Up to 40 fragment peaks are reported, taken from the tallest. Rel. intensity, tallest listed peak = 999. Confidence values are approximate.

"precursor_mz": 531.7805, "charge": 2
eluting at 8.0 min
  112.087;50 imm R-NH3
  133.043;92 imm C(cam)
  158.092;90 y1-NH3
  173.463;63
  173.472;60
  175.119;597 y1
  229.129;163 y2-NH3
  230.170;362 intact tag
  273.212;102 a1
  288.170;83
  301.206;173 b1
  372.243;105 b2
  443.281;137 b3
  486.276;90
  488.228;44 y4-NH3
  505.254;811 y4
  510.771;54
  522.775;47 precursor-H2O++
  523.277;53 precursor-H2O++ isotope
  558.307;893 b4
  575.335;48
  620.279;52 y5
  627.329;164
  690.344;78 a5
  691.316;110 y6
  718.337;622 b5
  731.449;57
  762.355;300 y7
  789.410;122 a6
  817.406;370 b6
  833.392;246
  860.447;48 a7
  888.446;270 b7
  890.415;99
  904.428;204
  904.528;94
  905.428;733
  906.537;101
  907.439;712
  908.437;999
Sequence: [+229.1629]-AAADC[+57.0215]VAR
Estimated confidence: 99%
Modifications: a TMT 6/10/11-plex tag on the N-terminus and carbamidomethylation on C5
Molecular formula: C40[13C]4H76N13[15N]O14S
Theoretical neutral mass: 1061.5491 Da
Precursor neutral mass: 1061.546 Da
Stretches of unproven order: none

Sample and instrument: This one is from Thermochaetoides thermophila. Sample details: strain: CGMCC 3.17990; material: mycelium; medium: CCM medium; time: 3 days growth; temperature: 30, 50 and 55 °C mixed in one TMT set; fraction: 10. Proteins were cut into peptides with trypsin. Fragment spectra were generated by HCD and measured on Q Exactive Plus.